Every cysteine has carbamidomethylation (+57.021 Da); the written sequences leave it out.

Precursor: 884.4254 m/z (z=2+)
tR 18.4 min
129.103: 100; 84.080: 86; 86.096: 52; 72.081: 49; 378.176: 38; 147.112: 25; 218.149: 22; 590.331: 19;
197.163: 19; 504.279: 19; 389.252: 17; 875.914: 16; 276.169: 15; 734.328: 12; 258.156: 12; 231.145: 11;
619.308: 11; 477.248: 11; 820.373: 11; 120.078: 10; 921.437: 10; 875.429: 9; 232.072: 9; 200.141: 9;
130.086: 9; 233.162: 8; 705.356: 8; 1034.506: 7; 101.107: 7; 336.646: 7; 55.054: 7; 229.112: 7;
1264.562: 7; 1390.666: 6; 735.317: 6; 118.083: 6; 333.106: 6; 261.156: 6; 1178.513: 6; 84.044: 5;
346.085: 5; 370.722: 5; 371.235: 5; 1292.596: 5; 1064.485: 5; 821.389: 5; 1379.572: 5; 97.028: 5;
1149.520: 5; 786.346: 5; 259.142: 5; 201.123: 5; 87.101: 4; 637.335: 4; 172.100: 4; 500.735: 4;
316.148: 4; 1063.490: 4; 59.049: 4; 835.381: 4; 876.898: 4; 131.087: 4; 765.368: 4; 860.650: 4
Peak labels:
129.103 y_1-18
84.080 immonium K-17
86.096 immonium L/I
72.081 immonium V
378.176 y_3
147.112 y_1
218.149 y_2
590.331 y_5
504.279 b_4
389.252 b_3
875.914 precursor-17(2+)
276.169 b_2
734.328 b_6
258.156 b_2-18
619.308 b_5
477.248 y_4
820.373 y_7
120.078 immonium F
921.437 y_8
875.429 precursor-18(2+)
232.072 internal CA
130.086 y_1-17
233.162 internal FL-28
705.356 y_6
1034.506 y_9
101.107 a_1
1264.562 y_11
1390.666 b_12
261.156 internal FL
1178.513 b_10
346.085 internal DDD
1064.485 b_9 M+1
1379.572 y_12
1149.520 y_10
259.142 b_2-17
201.123 y_2-17
87.101 immonium L/I M+1
1063.490 b_9
Possible sequences:
* KFLDDDLTDDIVCAK [high]
Chemical formula: C76H122N18O28S
Calculated mass: 1766.8397 Da
Precursor mass error: -1.9 ppm
Matched intensity: 81%
Neutral mass: 1766.836 Da

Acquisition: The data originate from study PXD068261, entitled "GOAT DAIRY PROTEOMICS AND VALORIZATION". The analysed material came from Capra hircus. Conditions of this sample: strain: Murciano-Granadina; material: mature milk whey; time: full lactation; method: reversed-phase LC-MS/MS, positive mode, Q-TOF. Protease used: trypsin.